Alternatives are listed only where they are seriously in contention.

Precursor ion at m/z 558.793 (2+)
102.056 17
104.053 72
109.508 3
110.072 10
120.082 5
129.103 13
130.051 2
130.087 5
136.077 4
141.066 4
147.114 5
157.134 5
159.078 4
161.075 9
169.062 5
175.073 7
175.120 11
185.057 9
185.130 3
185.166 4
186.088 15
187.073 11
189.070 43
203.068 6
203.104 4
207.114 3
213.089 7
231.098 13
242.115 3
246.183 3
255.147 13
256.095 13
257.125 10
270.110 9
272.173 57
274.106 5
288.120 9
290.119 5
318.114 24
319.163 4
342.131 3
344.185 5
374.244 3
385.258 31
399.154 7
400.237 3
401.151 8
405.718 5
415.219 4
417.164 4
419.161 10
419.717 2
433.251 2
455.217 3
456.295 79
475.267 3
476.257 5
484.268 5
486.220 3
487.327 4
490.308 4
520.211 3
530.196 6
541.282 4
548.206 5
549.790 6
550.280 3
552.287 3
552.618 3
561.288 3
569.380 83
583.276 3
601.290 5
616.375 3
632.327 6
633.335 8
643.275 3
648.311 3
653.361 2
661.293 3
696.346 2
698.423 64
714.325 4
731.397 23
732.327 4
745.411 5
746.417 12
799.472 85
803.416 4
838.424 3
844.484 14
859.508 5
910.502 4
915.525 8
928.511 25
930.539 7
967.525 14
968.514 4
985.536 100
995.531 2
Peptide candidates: {"MGETELAIPR": 0.99}
Mods: none
Elemental formula: C47H81N13O16S
Theoretical neutral mass: 1115.5645 Da
Cleavages seen: 9 of 9
Observed mass: 1115.571 Da
Order not fixed by the main ion series: none
Assignments:
y9+	985.536
y7+	799.472
y5+	569.380
y4+	456.295
Imm-M	104.053
y6+	698.423
y2+	272.173
b2+	189.070
y3+	385.258
y8+	928.511
b3+	318.114
Imm-E	102.056
y9-H2O+	967.525
y2-NH3+	255.147
internal ET	231.098
internal GE	187.073
y1+	175.120
b4+	419.161
internal GET	288.120
a2+	161.075
internal GET-H2O	270.110
b4-H2O+	401.151
internal ET-H2O	213.089
b5-H2O+	530.196
precursor-H2O++	549.790
internal LA-CO	157.134
b5+	548.206
a3+	290.119
internal GE-H2O	169.062
internal TEL	344.185
y9-H2O++	484.268
internal GETE	417.164
y8-H2O+	910.502
internal GE-CO	159.078
y9-NH3+	968.514
b7+	732.327
internal ET-CO	203.104
internal TELA	415.219
b6+	661.293
a5+	520.211
precursor-NH3++	550.280
b6-H2O+	643.275
internal LA	185.130
y7++	400.237
Likely co-fragmented peptide: GQAIIAEIDGK, charge 2, m/z 557.81; its peaks: y1+ 147.114, b2+ 186.088, b3+ 257.125, y3+ 319.163, y5+ 561.288, y6+ 632.327, y7+ 745.411

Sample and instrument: The analysed material came from Acididesulfobacillus acetoxydans. Recorded for this sample: strain: DSM 29876; material: cells; medium: anoxic basal medium with glycerol and yeast extract; time: mid-exponential phase; treatment: sulfate as electron acceptor (20 mM sulfate). Proteolytic enzyme: trypsin. Instrument and fragmentation method: Orbitrap Exploris 480, HCD.